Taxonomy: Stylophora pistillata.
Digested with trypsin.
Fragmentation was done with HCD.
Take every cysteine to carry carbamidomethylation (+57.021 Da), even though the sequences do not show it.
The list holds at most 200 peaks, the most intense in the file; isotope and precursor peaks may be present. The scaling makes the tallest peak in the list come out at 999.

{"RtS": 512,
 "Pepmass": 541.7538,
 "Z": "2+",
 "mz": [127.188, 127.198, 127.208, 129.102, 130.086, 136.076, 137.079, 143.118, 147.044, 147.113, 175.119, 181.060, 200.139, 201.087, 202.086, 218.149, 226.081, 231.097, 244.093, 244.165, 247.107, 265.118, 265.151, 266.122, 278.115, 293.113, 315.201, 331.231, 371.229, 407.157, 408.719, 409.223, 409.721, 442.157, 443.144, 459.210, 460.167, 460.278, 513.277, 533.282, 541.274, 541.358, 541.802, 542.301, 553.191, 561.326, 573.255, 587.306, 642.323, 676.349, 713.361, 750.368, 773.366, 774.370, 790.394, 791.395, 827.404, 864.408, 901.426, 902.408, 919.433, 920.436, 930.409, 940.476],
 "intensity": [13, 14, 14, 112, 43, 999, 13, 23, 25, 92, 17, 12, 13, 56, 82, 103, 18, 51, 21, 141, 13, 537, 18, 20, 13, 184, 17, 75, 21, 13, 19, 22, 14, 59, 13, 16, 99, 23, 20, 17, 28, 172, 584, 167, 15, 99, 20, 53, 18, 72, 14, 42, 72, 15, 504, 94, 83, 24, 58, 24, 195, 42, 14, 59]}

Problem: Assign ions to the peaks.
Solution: 147.113 is y1+ +K; 218.149 is y2+ +A; 331.231 is y3+ +I; 460.278 is y4+ +E; 561.326 is y5+ +T; 676.349 is y6+ +D; 790.394 is y7+ +N; 919.433 is y8+ +E; 293.113 is b2+ +YE; 407.157 is b3+ +N; 129.102 is y1-H2O+; 130.086 is y1-NH3+; 200.139 is y2-H2O+; 773.366 is y7-NH3+; 901.426 is y8-H2O+; 902.408 is y8-NH3+; 265.118 is a2+; 226.081 is EN-H2O internal; 231.097 is TE internal; 244.093 is EN internal; 459.210 is DTEI internal; 460.167 is ENDT internal; 136.076 is imm. Y; 137.079 is imm. Y iso1; 266.122 is a2+ iso1; 774.370 is y7-NH3+ iso1; 791.395 is y7+ iso1; 920.436 is y8+ iso1

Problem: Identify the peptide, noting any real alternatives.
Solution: YENDTEIAK
Probability correct: 99%

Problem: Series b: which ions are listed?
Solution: b2 and b3.

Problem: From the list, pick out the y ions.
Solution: y1, y2, y3, y4, y5, y6, y7 and y8.

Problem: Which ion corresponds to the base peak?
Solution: The peak at m/z 136.076 belongs to imm. Y, i.e. the immonium ion of tyrosine.

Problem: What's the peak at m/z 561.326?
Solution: m/z 561.326 is labelled y5+, which refers to the last 5 residues (TEIAK), charge 1+.